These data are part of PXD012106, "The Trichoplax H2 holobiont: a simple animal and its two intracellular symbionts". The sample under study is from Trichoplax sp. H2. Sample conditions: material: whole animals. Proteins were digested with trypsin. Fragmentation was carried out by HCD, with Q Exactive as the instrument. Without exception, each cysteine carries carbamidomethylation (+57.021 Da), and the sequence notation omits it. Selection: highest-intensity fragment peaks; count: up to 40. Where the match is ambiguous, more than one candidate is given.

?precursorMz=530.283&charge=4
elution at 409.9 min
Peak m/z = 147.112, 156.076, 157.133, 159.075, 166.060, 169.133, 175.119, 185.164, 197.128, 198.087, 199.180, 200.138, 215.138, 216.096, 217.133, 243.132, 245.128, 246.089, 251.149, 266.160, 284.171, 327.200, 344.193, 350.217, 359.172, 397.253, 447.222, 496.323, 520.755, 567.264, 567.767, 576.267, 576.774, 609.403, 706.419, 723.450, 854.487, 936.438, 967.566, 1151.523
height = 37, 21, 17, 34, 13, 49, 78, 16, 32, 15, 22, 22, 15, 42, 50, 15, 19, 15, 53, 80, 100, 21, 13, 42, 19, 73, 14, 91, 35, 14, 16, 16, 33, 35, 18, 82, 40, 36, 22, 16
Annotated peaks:
m/z 147.11: y1
m/z 284.17: y2
m/z 397.25: y3
m/z 496.32: y4
m/z 609.40: y5
m/z 723.45: y6
m/z 854.49: y7
m/z 967.57: y8
m/z 245.13: b2
m/z 344.19: b3
m/z 936.44: b8
m/z 1151.52: b10
m/z 576.27: b10^2
m/z 266.16: y2-18
m/z 706.42: y6-17
m/z 567.26: b10-18^2
m/z 217.13: a2
m/z 159.08: int. AS
m/z 169.13: int. PV-28
m/z 197.13: int. PV
m/z 198.09: int. SQ-18
m/z 216.10: int. SQ
m/z 246.09: int. MN
m/z 251.15: int. LH
m/z 327.20: int. NIV
m/z 350.22: int. VLH
m/z 359.17: int. LMN
m/z 567.77: b10-18^2+i
Candidate: FPVKDYDASQLMNIVLHK, 99%
Mods: none | Calculated monoisotopic mass: 2117.0979 Da | Explained intensity: 78% | Bond coverage: 11 of 17 | Observed mass: 2117.103 Da | Residues whose order the peaks leave open: F1-P2, K4-A8, S9-Q10